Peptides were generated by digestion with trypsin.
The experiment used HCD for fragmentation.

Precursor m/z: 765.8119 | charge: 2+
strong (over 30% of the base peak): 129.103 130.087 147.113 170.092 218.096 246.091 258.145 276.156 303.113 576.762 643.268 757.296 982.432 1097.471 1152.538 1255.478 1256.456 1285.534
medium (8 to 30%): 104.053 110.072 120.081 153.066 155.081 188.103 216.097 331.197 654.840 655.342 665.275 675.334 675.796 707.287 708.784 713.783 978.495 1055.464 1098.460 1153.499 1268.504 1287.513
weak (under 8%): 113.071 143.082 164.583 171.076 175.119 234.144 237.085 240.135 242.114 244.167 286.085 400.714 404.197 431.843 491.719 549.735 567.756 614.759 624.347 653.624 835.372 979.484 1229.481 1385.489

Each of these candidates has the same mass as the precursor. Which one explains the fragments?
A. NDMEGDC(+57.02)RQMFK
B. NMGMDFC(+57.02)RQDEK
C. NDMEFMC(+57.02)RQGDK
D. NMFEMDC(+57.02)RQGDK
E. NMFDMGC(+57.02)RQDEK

B, which is NMGMDFC(+57.02)RQDEK. Matched b and y ions by option: 2 for A, 14 for B, 2 for C, 5 for D and 9 for E.

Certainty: 0.99
Matched peaks: a2 218.096, y2 276.156, y10 1285.534, b2 246.091, y2-H2O 258.145, y1-H2O 129.103, prec-NH3++ 757.296, b3 303.113, y1 147.113, y8 1097.471, y10++ 643.268, b10 1255.478, y7 982.432, y1-NH3 130.087, y11++ 708.784, Imm-M 104.053, Imm-F 120.081, y10-NH3 1268.504, y5 675.334, y7++ 491.719, y9++ 614.759, y6 835.372, b3-NH3 286.085